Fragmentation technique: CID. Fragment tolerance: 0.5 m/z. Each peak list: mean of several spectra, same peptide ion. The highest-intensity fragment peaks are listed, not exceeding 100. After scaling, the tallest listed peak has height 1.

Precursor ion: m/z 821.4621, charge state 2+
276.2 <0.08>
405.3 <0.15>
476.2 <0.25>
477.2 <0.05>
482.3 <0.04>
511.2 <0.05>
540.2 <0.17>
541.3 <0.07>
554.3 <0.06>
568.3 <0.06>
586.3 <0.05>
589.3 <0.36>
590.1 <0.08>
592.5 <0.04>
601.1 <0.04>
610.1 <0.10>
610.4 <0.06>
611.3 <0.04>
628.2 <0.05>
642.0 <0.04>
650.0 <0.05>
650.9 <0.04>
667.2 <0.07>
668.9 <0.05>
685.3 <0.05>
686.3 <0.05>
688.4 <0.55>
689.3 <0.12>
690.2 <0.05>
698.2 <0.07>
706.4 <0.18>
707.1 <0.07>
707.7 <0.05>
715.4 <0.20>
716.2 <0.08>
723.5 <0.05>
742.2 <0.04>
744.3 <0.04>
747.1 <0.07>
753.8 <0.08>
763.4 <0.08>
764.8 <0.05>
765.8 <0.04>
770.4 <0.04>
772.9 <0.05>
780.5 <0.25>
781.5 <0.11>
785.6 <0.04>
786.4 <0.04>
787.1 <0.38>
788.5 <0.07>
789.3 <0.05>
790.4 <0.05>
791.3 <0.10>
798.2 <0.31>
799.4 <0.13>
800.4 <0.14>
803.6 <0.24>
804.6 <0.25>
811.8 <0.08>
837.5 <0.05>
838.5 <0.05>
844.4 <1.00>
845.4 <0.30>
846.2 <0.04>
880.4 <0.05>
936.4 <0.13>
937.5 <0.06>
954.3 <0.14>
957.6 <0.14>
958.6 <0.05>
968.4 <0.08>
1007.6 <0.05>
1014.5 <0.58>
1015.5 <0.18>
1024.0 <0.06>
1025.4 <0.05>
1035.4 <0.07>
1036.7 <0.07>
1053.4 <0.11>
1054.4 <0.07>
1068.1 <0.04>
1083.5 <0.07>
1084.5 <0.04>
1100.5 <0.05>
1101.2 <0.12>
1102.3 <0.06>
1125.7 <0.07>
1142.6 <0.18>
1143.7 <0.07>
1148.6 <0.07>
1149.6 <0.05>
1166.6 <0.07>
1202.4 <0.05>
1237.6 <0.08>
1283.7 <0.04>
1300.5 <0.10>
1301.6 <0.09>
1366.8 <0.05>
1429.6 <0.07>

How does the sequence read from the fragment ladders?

Precursor m/z 821.4621, charge 2+, neutral mass 1640.910 Da.

Take water plus a proton (19.018) as the start and read the y series from the C-terminus:
y2 276.2: +257.2 = a gap consistent with A + W, or E + K/Q, or R + T
y3 405.3: +129.1 = E
y4 476.2: +70.9 = A
y5 589.3: +113.1 = L/I
y6 688.4: +99.1 = V
y7 787.1: +98.7 = V
y8 844.4: +57.3 = G
y9 957.6: +113.2 = L/I
y10 1014.5: +56.9 = G
y11 1142.6: +128.1 = K/Q
y13 1300.5: +157.9 = a gap consistent with A + S, or G + T
y14 1429.6: +129.1 = E
Going from the last y ion to the whole peptide (MH+): 212.3 = a gap consistent with D + P, or L/I + V

b series (read from the N-terminus; start 1.007, a proton):
b? 628.2: +627.2 = an open gap
b? 685.3: +57.1 = G
b? 798.2: +112.9 = L/I
b? 954.3: +156.1 = a gap consistent with R, or G + V
b? 1053.4: +99.1 = V
b? 1166.6: +113.2 = L/I
b? 1237.6: +71.0 = A
b? 1366.8: +129.2 = E
From the final b ion to the full peptide (MH+, water subtracted): 257.1 = a gap consistent with A + W, or E + K/Q, or R + T

That gives [212.3 Da]E[157.9 Da](K/Q)GLGVVLAE[257.2 Da]; these steps do not settle the rest. Read L as L or I.

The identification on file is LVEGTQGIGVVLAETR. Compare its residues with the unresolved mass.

Gap 212.3 -> LV (212.152)
Gap 157.9 -> GT (158.069)
Gap 257.2 -> TR (257.149)
The peptide's calculated mass is 1640.910 Da.

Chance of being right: 99%
Matched peaks: y8 at 844.4, y10 at 1014.5, y6 at 688.4, y7 at 787.1, y5 at 589.3, b8 at 798.2, y8 isotope at 845.4, y4 at 476.2, b8-H2O at 780.5, y14++ at 715.4, y10 isotope at 1015.5, y11 at 1142.6, y14-H2O++ at 706.4, y3 at 405.3, b10 at 954.3, y9 at 957.6, b10-H2O at 936.4, y6 isotope at 689.3, b11 at 1053.4, b8-H2O isotope at 781.5, b6-H2O at 610.1, y13 at 1300.5, y13 isotope at 1301.6, y2 at 276.2, b13 at 1237.6, b11 isotope at 1054.4, y11 isotope at 1143.7, b12 at 1166.6, b7-H2O at 667.2, b12-H2O at 1148.6, y14 at 1429.6, b7 at 685.3, b6 at 628.2, b9-H2O at 837.5, b14 at 1366.8, y4 isotope at 477.2, y9 isotope at 958.6, b5-H2O at 482.3, y13-NH3 at 1283.7